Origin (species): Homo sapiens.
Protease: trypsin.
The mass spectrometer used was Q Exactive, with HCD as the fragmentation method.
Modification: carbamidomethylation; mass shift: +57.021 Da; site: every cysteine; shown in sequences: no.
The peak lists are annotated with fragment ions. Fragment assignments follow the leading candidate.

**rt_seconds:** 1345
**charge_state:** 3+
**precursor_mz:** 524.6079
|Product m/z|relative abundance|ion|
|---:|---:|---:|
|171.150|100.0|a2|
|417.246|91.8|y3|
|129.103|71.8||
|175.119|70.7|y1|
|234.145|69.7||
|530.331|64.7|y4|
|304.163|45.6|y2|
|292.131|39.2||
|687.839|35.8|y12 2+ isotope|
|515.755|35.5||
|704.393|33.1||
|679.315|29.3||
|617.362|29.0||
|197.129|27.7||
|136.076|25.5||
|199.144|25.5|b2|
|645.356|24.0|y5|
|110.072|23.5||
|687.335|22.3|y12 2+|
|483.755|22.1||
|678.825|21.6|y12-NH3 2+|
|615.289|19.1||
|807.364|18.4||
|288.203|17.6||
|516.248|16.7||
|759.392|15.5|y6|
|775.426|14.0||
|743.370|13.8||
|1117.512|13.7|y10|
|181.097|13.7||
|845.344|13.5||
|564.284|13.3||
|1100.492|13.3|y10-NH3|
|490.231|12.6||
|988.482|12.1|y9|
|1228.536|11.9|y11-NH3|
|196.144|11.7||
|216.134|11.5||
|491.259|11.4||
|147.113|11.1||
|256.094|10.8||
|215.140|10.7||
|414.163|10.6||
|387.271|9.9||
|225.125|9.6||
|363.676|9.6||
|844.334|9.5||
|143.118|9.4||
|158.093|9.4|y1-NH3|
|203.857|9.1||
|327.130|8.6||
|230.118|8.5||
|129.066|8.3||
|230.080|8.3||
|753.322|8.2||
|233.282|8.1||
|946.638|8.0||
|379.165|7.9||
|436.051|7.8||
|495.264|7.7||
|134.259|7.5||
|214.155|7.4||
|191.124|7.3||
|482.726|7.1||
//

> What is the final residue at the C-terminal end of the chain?
Arginine (R).

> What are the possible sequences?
{"VVKQEGGDNDLIER": 0.99}

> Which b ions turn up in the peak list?
b2.

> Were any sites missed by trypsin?
1 missed, following K3.

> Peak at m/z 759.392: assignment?
m/z 759.392 is due to y6, that is, the last 6 residues (NDLIER), charge 1+.